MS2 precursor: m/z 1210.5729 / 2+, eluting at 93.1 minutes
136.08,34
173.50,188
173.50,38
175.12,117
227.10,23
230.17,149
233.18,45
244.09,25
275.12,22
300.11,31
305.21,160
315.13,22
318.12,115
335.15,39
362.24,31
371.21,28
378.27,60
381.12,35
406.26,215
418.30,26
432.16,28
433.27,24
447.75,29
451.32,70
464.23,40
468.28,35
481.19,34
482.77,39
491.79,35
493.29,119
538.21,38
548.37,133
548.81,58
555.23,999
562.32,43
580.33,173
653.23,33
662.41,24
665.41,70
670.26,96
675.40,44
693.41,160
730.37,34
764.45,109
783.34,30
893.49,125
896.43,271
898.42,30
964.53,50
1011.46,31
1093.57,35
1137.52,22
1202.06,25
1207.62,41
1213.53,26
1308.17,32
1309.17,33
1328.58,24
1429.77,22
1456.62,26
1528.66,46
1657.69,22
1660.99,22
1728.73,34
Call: [TMTpro]-TSSLAEAENMADLIDGYC[Carbamidomethyl]R, probability 99%
Mods: a TMTpro tag on the N-terminus and carbamidomethylation on C18
Chemical formula: C94[13C]7H163N25[15N]2O37S2
Monoisotopic mass: 2419.1320 Da
Error: -0.3 ppm
Share of listed intensity explained: 71%
Source protein: Protein-tyrosine kinase 2-beta (Ptk2b, P70600)
Residues: 335-353
Species: Rattus norvegicus
Precursor neutral mass: 2419.131 Da
Order taken from the database: M10-A11, G16-Y17
Peak annotations:
136.08,34 <imm(Y)>
173.50,188 <?>
173.50,38 <?>
175.12,117 <y1>
227.10,23 <?>
230.17,149 <?>
233.18,45 <?>
244.09,25 <EN internal>
275.12,22 <?>
300.11,31 <?>
305.21,160 <cleaved tag>
315.13,22 <AEN internal>
318.12,115 <y2-NH3>
335.15,39 <y2>
362.24,31 <?>
371.21,28 <?>
378.27,60 <a1>
381.12,35 <GYC[Carbamidomethyl] internal>
406.26,215 <b1>
418.30,26 <?>
432.16,28 <NMAD internal>
433.27,24 <?>
447.75,29 <?>
451.32,70 <?>
464.23,40 <?>
468.28,35 <?>
481.19,34 <y3-NH3>
482.77,39 <?>
491.79,35 <?>
493.29,119 <b2>
538.21,38 <y4-NH3>
548.37,133 <?>
548.81,58 <?>
555.23,999 <y4>
562.32,43 <b3-H2O>
580.33,173 <b3>
653.23,33 <y5-NH3>
662.41,24 <?>
665.41,70 <a4>
670.26,96 <y5>
675.40,44 <b4-H2O>
693.41,160 <b4>
730.37,34 <?>
764.45,109 <b5>
783.34,30 <y6>
893.49,125 <b6>
896.43,271 <y7>
898.42,30 <?>
964.53,50 <b7>
1011.46,31 <y8>
1093.57,35 <b8>
1137.52,22 <?>
1202.06,25 <precursor-NH3(2+)>
1207.62,41 <b9>
1213.53,26 <y10>
1308.17,32 <?>
1309.17,33 <?>
1328.58,24 <?>
1429.77,22 <?>
1456.62,26 <y12>
1528.66,46 <?>
1657.69,22 <?>
1660.99,22 <?>
1728.73,34 <?>

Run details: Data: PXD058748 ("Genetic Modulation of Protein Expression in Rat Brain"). The biological material was derived from Rattus norvegicus. Recorded for this sample: material: whole brain. Digested with trypsin. These are HCD spectra acquired on Orbitrap Fusion.